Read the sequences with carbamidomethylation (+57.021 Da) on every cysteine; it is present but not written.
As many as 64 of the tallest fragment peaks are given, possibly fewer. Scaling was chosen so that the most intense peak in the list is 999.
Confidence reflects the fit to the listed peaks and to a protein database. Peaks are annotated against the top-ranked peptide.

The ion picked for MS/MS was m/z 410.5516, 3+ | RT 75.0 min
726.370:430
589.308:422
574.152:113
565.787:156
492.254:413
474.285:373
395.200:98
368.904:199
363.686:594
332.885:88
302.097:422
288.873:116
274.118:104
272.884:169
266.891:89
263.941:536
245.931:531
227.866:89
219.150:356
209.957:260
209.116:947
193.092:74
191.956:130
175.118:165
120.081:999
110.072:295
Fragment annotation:
ion	m/z
H immonium	110.072
F immonium	120.081
y1	175.118
a2	219.150
y5++	363.686
int SGIH	395.200
y3	474.285
y8++	492.254
y9++	565.787
y4	589.308
y5	726.370
Shortlist:
1. VFSGIHDWIR: very high, 99%
Modifications: none | Molecular formula: C58H84N16O14 | Theoretical neutral mass: 1228.6353 Da | Error: -1.9 ppm | Taxon: Arabidopsis thaliana

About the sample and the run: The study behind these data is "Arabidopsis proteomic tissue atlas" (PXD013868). The origin of the sample is Arabidopsis thaliana. Conditions of this sample: strain: Columbia-0; genotype: wild type. The sample was digested using trypsin. MS instrument: Q Exactive HF | fragmentation: HCD.